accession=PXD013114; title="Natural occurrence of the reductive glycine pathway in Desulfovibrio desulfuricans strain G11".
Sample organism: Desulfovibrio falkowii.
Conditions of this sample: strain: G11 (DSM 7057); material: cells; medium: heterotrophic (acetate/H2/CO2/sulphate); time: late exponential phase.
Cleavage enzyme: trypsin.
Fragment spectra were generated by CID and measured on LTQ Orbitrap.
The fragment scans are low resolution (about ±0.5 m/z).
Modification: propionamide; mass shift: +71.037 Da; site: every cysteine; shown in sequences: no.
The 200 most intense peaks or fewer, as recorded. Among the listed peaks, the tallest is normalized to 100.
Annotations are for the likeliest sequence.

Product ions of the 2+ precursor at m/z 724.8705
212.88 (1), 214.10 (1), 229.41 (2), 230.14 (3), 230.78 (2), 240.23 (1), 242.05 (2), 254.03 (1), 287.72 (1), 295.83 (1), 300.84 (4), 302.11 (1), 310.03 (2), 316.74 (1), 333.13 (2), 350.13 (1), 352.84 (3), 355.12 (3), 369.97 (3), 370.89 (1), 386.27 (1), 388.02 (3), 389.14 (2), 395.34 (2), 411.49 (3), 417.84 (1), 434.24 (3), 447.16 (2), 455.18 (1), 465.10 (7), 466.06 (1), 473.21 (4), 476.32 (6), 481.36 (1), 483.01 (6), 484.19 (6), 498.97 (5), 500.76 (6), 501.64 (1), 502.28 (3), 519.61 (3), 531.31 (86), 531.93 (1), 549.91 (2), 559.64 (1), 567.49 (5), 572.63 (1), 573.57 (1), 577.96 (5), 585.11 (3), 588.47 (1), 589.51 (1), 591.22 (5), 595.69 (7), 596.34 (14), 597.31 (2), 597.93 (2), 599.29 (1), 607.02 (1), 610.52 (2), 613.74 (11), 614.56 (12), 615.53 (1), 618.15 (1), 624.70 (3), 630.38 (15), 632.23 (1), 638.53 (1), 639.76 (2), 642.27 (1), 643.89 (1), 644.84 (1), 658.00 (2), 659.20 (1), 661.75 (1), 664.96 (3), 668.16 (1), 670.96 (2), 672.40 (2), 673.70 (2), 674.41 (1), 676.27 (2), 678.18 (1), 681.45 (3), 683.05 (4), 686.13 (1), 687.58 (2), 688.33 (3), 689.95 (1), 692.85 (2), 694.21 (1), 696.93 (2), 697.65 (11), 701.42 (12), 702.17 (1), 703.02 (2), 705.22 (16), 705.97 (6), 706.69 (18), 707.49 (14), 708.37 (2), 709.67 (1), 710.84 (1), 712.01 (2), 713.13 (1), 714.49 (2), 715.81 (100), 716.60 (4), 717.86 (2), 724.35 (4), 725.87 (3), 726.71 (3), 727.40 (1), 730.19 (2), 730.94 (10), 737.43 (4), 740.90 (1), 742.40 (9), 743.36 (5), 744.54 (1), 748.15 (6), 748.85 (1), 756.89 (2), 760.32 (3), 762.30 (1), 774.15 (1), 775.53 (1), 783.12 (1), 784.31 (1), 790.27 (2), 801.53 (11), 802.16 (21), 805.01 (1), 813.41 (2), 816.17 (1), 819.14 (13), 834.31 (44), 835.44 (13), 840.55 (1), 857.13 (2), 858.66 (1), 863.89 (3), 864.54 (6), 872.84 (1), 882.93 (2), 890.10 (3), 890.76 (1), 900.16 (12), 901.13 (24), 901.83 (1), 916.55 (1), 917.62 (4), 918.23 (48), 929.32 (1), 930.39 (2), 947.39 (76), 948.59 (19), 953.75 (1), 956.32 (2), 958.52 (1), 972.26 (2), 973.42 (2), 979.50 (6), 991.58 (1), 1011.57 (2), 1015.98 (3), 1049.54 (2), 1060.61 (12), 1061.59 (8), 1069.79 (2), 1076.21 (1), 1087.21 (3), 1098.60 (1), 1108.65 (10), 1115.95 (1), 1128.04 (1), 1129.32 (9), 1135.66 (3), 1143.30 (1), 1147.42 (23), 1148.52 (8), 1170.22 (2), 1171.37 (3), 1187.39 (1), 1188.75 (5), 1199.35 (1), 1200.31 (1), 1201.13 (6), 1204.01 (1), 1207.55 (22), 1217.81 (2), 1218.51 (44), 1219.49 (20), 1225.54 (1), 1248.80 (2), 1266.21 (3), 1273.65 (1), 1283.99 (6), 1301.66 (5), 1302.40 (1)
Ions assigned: y(3) 333.13, y(4) 434.24, y(5) 531.31, y(6) 630.38, y(7) 701.42, y(8) 864.54, y(9) 979.50, y(10) 1108.65, y(11) 1207.55, b(2) 242.05, prec-H2O^2 715.81
Possible peptides:
* QIVEDYAVPTSAR | 99%
Modified residues: none; Calculated monoisotopic mass: 1447.7307 Da; Error: -2.9 ppm; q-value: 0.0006; From protein: Nickel-dependent hydrogenase large subunit (Defa_13760, A0ABQ0E852); Measured neutral mass: 1447.726 Da